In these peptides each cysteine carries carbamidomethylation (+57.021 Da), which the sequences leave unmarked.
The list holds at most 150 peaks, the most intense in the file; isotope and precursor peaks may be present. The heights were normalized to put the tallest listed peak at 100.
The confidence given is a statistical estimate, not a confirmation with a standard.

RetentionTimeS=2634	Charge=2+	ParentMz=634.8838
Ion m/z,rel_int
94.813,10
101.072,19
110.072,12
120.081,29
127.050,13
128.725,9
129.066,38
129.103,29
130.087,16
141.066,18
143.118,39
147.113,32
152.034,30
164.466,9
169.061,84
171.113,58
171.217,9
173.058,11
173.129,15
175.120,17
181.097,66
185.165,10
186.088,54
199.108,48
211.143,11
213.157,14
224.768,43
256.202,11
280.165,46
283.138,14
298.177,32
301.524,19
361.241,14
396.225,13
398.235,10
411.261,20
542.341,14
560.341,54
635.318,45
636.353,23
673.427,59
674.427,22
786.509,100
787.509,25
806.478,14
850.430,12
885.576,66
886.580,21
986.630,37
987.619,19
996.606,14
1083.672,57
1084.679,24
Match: GQPTVILAQTIK - 99%
Molecular formula: C57H101N15O17; Calculated mass: 1267.7500 Da; Error: +2.4 ppm; From protein: Pyruvate dehydrogenase E1 component (aceE, A0ABY6I4J5); Residues: 396-407; Taxon: Streptomyces peucetius; Neutral mass: 1267.753 Da; Stretches of unproven order: G1-Q2, A8-Q9, T10-I11
Identified fragments:
y7	786.509
b2-17	169.061
y8	885.576
int. PT-18	181.097
y6	673.427
int. PT-28	171.113
y10	1083.672
b2	186.088
y5	560.341
int. PT	199.108
int. PTV-18	280.165
y9	986.630
y1	147.113
int. PTV	298.177
y1-18	129.103
y7 isotope	787.509
y10 isotope	1084.679
y6 isotope	674.427
y8 isotope	886.580
int. PTVI	411.261
immonium Q	101.072
y1-17	130.087
b3	283.138
y10^2	542.341
y3	361.241

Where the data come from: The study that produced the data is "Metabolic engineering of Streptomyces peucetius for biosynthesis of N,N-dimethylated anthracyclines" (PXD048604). The sample originates from Streptomyces peucetius subsp. caesius. The protease here was trypsin. Instrument and fragmentation method: Q Exactive HF, HCD.